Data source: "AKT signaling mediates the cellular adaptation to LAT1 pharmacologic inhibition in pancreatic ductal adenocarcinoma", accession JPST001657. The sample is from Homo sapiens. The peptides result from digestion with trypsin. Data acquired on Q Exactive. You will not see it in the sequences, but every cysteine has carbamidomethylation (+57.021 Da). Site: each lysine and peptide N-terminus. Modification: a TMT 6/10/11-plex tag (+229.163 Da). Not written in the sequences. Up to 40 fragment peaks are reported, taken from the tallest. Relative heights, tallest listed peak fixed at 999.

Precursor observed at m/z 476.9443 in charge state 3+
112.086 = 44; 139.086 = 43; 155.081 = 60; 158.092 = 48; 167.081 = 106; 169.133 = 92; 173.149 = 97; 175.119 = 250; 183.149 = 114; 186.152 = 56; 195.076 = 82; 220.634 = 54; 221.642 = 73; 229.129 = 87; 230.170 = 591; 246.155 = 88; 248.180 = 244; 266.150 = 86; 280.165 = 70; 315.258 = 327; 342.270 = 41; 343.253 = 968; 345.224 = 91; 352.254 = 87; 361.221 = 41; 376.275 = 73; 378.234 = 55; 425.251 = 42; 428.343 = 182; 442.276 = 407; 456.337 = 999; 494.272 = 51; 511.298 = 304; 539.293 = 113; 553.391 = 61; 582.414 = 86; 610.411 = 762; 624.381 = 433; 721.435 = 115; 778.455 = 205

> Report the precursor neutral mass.
The expression (m/z − 1.00728) × 3 evaluates to 1427.811 Da.

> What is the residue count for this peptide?
A total of 11 residues.

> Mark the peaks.
112.09 is imm(R-NH3) | 155.08 is internal PG | 158.09 is y1-NH3 | 175.12 is y1 | 221.64 is y4²⁺ | 229.13 is y2-NH3 | 230.17 is tag ion | 246.16 is y2 | 315.26 is a1 | 343.25 is b1 | 345.22 is y3 | 361.22 is y7-H3PO4²⁺ | 425.25 is y4-NH3 | 428.34 is a2 | 442.28 is y4 | 456.34 is b2 | 511.30 is y5-H3PO4 | 553.39 is b3 | 582.41 is a4 | 610.41 is b4 | 624.38 is y6-H3PO4 | 721.44 is y7-H3PO4 | 778.46 is y8-H3PO4

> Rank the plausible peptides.
LIPGPLS(ph)PVAR
Chance of being right: 99%

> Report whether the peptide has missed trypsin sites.
No, none.

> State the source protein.
Protein PRRC2A (PRRC2A, P48634), residues 1213 to 1223.